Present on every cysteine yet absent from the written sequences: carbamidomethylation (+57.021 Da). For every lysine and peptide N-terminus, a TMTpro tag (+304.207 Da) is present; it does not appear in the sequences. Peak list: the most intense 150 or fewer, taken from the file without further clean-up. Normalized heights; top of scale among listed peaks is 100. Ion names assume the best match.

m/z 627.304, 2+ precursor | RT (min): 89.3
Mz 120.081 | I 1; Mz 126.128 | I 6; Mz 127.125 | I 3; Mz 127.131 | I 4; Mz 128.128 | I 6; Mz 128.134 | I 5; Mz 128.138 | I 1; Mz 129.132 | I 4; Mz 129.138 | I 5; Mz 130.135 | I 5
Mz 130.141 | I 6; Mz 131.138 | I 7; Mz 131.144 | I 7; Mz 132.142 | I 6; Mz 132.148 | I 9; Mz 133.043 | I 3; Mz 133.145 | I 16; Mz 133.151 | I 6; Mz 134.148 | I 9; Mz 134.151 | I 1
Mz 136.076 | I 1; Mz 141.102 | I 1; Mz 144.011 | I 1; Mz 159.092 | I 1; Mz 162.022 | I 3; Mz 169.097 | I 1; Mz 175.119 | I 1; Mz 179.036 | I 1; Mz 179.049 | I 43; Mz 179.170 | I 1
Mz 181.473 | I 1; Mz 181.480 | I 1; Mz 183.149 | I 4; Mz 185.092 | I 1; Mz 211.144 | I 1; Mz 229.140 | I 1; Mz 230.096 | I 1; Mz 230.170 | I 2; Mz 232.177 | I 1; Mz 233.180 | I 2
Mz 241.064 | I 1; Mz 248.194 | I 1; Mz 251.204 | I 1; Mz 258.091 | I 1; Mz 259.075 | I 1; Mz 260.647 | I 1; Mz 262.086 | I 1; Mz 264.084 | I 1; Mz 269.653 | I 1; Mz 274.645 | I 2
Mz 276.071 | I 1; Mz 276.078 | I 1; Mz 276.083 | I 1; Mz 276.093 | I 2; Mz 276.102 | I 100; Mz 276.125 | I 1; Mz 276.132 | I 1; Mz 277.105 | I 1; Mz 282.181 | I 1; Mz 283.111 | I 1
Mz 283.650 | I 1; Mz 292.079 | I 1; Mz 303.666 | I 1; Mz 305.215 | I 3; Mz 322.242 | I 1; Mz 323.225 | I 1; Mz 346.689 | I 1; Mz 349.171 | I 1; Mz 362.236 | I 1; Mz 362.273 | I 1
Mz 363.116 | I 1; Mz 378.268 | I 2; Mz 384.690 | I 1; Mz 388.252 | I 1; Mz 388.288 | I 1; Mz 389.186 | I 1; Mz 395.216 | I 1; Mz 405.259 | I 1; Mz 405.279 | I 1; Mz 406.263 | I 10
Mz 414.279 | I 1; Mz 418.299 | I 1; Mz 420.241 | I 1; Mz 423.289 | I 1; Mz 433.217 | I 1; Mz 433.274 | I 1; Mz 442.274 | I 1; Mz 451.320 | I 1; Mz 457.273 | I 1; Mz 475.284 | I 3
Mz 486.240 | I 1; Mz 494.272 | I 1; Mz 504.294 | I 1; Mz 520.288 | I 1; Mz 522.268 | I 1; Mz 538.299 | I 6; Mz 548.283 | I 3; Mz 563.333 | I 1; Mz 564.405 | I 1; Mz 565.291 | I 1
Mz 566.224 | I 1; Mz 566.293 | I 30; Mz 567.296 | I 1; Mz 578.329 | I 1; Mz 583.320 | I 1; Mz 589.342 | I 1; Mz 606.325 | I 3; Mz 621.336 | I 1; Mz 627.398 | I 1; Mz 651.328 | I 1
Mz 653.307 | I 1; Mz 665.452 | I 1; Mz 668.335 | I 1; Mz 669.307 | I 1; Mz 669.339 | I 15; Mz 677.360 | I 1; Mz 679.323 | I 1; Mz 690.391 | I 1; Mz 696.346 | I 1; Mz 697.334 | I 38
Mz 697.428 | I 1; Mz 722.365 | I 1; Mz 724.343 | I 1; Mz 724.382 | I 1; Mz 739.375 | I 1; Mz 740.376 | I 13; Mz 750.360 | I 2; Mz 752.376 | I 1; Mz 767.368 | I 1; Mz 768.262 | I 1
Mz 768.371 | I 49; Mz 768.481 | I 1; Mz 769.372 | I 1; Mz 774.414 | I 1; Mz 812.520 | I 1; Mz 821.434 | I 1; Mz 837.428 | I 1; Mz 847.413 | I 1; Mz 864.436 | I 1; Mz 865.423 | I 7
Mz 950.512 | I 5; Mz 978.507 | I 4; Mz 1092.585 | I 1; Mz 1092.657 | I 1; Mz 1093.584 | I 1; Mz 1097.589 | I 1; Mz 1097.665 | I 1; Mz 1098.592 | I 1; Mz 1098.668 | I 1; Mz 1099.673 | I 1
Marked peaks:
| m/z | ion |
|---|---|
| 126.128 | tag reporter |
| 127.125 | tag reporter |
| 127.131 | tag reporter |
| 128.128 | tag reporter |
| 128.134 | tag reporter |
| 128.138 | tag reporter |
| 129.132 | tag reporter |
| 129.138 | tag reporter |
| 130.135 | tag reporter |
| 130.141 | tag reporter |
| 131.138 | tag reporter |
| 131.144 | tag reporter |
| 132.142 | tag reporter |
| 132.148 | tag reporter |
| 133.043 | imm. C(cam) |
| 133.145 | tag reporter |
| 133.151 | tag reporter |
| 134.148 | tag reporter |
| 134.151 | tag reporter |
| 141.102 | internal AP-CO |
| 169.097 | internal AP |
| 179.049 | y1 |
| 183.149 | internal PL-CO |
| 211.144 | internal PL |
| 258.091 | y2-H2O |
| 264.084 | internal CM-CO |
| 276.102 | y2 |
| 277.105 | y2+i |
| 282.181 | internal APL |
| 292.079 | internal CM |
| 305.215 | tag ion |
| 363.116 | internal CMA |
| 378.268 | a1 |
| 389.186 | y3 |
| 406.263 | b1 |
| 486.240 | y4 |
| 538.299 | a2 |
| 548.283 | b2-H2O |
| 566.293 | b2 |
| 567.296 | b2+i |
| 669.339 | a3 |
| 679.323 | b3-H2O |
| 697.334 | b3 |
| 740.376 | a4 |
| 750.360 | b4-H2O |
| 768.371 | b4 |
| 769.372 | b4+i |
| 837.428 | a5 |
| 847.413 | b5-H2O |
| 865.423 | b5 |
| 950.512 | a6 |
| 978.507 | b6 |
Shortlist:
1) TCMAPLPC, 0.99
Calculated monoisotopic mass: 1252.5939 Da; Share of listed intensity explained: 88%; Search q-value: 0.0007; Protein match: Aspartoacylase (Aspa, Q8R3P0); Location: 144-151; Protein's organism: Mus musculus; Measured neutral mass: 1252.593 Da; Order not shown by the fragments: none

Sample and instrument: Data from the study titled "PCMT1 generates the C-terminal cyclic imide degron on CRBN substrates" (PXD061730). Species listed for the study: Homo sapiens and Mus musculus. Recorded for this sample: run type: fraction series; material: hippocampus; tmt channels: wild type and Crbn knockout mice (4 each); fraction: 7. The digest was prepared with trypsin. Peptides were fragmented with HCD and the spectra were recorded on Orbitrap Eclipse.